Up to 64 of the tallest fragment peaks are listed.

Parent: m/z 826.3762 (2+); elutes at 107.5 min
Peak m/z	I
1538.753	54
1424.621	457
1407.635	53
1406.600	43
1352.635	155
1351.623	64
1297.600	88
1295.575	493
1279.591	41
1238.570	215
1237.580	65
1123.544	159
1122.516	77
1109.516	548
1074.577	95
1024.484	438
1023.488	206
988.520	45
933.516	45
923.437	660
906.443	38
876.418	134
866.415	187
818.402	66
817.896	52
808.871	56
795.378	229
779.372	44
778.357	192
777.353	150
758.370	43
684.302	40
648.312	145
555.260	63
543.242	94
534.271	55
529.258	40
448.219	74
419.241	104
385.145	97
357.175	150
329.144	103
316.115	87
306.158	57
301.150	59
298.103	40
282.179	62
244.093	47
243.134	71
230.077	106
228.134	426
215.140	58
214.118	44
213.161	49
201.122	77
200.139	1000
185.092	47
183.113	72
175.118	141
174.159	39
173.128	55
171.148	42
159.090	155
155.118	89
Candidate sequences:
1. NIEGEWGAFNDIMR - 0.99
Mods: none
Formula: C72H106N20O23S
Theoretical neutral mass: 1650.7460 Da
Mass error: -5.0 ppm
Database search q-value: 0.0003
Precursor neutral mass: 1650.738 Da
Peak annotations: 159.090 -> imm W, 175.118 -> y1, 200.139 -> a2, 215.140 -> int(IE-CO), 228.134 -> b2, 230.077 -> int(ND), 243.134 -> int(IE), 298.103 -> int(EGE-H2O), 306.158 -> y2, 316.115 -> int(EGE), 357.175 -> b3, 419.241 -> y3, 534.271 -> y4, 543.242 -> b5, 555.260 -> y9^2+, 648.312 -> y5, 778.357 -> y6-NH3, 795.378 -> y6, 866.415 -> y7, 923.437 -> y8, 1109.516 -> y9, 1295.575 -> y11, 1406.600 -> y12-H2O, 1424.621 -> y12

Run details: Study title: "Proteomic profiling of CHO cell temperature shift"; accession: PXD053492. The biological source of the sample is Cricetulus griseus. Recorded for this sample: strain: CHO-K1 (monoclonal antibody producing); material: cells; medium: SFM-II; treatment: temperature shift to 31 °C. Protein digestion was performed with trypsin. Instrument and fragmentation method: Orbitrap Eclipse, HCD.